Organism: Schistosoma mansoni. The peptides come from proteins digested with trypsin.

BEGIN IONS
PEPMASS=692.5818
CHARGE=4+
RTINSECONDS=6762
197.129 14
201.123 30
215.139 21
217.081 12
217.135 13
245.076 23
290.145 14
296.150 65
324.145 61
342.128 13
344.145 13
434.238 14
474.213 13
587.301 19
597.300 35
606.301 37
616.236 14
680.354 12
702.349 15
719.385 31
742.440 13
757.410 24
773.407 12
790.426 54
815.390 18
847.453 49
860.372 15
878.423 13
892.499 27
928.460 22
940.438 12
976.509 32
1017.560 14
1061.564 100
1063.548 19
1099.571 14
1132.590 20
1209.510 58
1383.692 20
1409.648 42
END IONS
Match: TVDEVLHHFESDPEN[+0.9840]GLSDEQIKK (confidence 0.60)
Annotated peaks: b2 201.123 | y7 847.453 | y9 1017.560 | y10 1132.590 | b12 1409.648